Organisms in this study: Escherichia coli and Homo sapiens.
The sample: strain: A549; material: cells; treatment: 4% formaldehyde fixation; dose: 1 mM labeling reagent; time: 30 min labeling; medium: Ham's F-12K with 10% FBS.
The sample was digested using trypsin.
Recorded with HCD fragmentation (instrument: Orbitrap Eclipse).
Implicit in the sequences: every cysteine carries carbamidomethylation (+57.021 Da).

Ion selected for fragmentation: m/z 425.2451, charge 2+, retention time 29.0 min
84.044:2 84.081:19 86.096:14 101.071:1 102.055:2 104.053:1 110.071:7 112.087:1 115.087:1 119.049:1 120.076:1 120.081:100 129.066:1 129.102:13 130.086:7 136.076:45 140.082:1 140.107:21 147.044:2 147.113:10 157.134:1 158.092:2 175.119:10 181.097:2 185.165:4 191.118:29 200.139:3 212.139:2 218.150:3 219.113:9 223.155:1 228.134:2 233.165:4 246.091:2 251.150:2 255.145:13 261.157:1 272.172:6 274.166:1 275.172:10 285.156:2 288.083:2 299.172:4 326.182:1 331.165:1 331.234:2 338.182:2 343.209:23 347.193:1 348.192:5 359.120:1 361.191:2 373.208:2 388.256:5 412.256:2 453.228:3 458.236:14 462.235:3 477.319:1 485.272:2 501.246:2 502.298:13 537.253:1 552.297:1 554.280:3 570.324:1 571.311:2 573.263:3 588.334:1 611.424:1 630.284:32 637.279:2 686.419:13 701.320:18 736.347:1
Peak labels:
imm K-NH3 84.081
imm L/I 86.096
y1-H2O 129.102
y1-NH3 130.086
imm Y 136.076
y1 147.113
y2-H2O 200.139
y2 218.150
y3 275.172
internal NIG 285.156
b2-NH3 331.165
b2 348.192
y4 388.256
internal K[Propionyl]NI 412.256
b3 462.235
y5-NH3 485.272
y5 502.298
y6 686.419
First choice: YK[Propionyl]NIGAK
Chance of being right: 0.90
Modified residues: propionylation on K2
Elemental formula: C39H64N10O11
Share of listed intensity explained: 32%
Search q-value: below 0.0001
Protein: 60 kDa heat shock protein, mitochondrial (HSPD1, P10809)
Position in protein: 90-96
Species: Homo sapiens
Observed mass: 848.476 Da